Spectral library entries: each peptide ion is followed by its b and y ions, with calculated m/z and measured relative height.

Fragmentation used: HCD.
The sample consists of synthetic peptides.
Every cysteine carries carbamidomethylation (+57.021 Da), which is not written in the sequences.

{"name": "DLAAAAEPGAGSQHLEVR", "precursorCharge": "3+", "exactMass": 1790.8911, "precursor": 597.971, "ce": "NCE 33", "peak_list": [[175.119,0.05,"y1"],[229.118,0.36,"b2"],[274.187,0.12,"y2"],[300.155,0.26,"b3"],[371.193,0.10,"b4"],[403.230,0.05,"y3"],[442.230,0.04,"b5"],[463.246,0.04,"y8++"],[498.765,0.05,"y9++"],[513.267,0.01,"b6"],[516.314,0.05,"y4"],[527.275,0.09,"y10++"],[575.802,1.00,"y11++"],[640.323,0.02,"y12++"],[653.373,0.06,"y5"],[675.842,0.03,"y13++"],[711.360,0.03,"y14++"],[746.879,0.02,"y15++"],[781.432,0.03,"y6"],[868.464,0.03,"y7"],[925.485,0.08,"y8"],[996.522,0.03,"y9"],[1053.544,0.05,"y10"],[1150.596,0.20,"y11"]]}

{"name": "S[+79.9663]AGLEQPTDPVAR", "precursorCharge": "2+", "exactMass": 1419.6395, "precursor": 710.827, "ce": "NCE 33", "peak_list": [[175.119,0.05,"y1"],[239.043,0.09,"b2"],[246.156,0.04,"y2"],[296.064,0.15,"b3"],[378.206,0.04,"y7++"],[409.148,0.02,"b4"],[442.277,0.62,"y4"],[538.191,0.02,"b5"],[557.304,0.04,"y5"],[658.352,0.05,"y6"],[755.405,1.00,"y7"],[883.463,0.26,"y8"],[1012.506,0.29,"y9"],[1125.590,0.07,"y10"],[1182.611,0.02,"y11"]]}

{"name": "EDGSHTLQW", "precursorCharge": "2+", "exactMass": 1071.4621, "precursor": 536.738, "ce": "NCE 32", "peak_list": [[205.097,1.00,"y1"],[245.077,0.09,"b2"],[333.156,0.05,"y2"],[526.189,0.12,"b5"],[627.237,0.25,"b6"],[740.321,0.34,"b7"],[828.400,0.06,"y7"],[868.380,0.38,"b8"]]}